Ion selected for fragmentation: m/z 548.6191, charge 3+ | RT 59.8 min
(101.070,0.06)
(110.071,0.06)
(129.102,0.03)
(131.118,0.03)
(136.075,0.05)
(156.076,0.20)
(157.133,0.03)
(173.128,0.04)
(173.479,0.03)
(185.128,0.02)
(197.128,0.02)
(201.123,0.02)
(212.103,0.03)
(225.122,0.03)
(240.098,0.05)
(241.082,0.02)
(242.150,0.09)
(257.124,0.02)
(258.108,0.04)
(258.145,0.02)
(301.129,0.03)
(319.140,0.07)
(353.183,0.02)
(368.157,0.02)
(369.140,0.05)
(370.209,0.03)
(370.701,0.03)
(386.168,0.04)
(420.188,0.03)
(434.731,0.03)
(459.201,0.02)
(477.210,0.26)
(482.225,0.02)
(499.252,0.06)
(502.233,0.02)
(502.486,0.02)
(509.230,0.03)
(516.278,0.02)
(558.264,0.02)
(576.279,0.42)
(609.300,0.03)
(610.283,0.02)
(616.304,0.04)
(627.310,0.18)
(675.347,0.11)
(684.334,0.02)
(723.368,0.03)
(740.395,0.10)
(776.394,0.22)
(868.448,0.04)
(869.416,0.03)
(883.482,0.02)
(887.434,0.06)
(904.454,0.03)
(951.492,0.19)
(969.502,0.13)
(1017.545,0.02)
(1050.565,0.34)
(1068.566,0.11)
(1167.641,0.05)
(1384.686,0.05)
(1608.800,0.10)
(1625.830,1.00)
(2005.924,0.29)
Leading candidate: LQQEQLQTVVGTYH
How sure: firm
Modified residues: none
Molecular formula: C72H114N20O24
Calculated monoisotopic mass: 1642.8315 Da
Precursor error: +2.4 ppm
Intensity explained: 65%
Bond coverage: 12 of 13
Source protein: Caprin-1 (CAPRIN1, Q14444)
Organism: Homo sapiens
Order taken from the database: L1-Q2
Fragment matches: 576.279: y5 | 1050.565: b9-H2O | 477.210: y4 | 776.394: y7 | 156.076: y1 | 951.492: b8-H2O | 627.310: b5 | 969.502: b8 | 675.347: y6 | 1068.566: b9 | 740.395: b6 | 242.150: b2 | 319.140: y2 | 101.070: imm Q | 499.252: b4 | 110.071: imm H | 887.434: y8-NH3 | 1167.641: b10 | 1384.686: y12-H2O | 240.098: int QE-H2O | 136.075: imm Y | 258.108: int QE | 868.448: b7 | 386.168: int QQE | 173.128: int TV-CO | 904.454: y8 | 370.209: b3 | 225.122: b2-NH3 | 420.188: y3 | 609.300: b5-H2O | 723.368: b6-NH3 | 301.129: y2-H2O | 201.123: int TV | 558.264: y5-H2O | 610.283: b5-NH3 | 353.183: b3-NH3 | 1017.545: y9 | 257.124: int QQ | 368.157: int QQE-H2O | 459.201: y4-H2O | 482.225: b4-NH3 | 258.145: int VGT

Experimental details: The sample was prepared from Homo sapiens. Conditions of this sample: run type: fraction series; strain: SK-N-MC expressing HLA-A*02:01; material: cells; health: Ewing sarcoma; treatment: untreated; extract: HLA class I peptides (bb7.2 immunoprecipitation); fraction: 8. Digestion: none; peptides measured without protease treatment. Source instrument: Orbitrap Fusion.